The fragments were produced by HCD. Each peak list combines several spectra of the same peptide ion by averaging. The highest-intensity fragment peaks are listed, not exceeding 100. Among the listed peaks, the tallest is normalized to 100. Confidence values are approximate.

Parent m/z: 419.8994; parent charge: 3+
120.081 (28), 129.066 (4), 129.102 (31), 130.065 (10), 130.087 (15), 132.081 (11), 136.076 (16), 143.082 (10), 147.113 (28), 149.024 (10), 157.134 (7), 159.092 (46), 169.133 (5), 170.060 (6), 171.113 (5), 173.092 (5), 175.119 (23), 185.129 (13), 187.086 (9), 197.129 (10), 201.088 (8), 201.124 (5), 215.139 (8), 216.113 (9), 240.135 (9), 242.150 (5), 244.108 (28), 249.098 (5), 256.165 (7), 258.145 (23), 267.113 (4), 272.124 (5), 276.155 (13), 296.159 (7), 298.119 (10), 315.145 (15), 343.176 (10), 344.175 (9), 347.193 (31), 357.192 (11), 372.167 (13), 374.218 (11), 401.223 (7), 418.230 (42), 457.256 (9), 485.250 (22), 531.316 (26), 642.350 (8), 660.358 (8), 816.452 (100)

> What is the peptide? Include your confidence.
IGWQLELAAEK
Match probability: 0.99

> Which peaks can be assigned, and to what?
ion	m/z
y1-H2O+	129.102
y1-NH3+	130.087
y1+	147.113
imm W	159.092
b2+	171.113
int. LAA	256.165
y2-H2O+	258.145
int. AAE	272.124
y2+	276.155
y3+	347.193
b3+	357.192
int. GWQ	372.167
y4+	418.230
a4+	457.256
b4+	485.250
y5+	531.316
y6-H2O+	642.350
y6+	660.358

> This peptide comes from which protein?
Probable ketoamine kinase YniA (yniA, P77739), residues 152 to 162.

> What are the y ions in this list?
y1, y2, y3, y4, y5 and y6.

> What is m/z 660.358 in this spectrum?
Identity of m/z 660.358: y6+ - the last 6 residues (ELAAEK), charge 1+.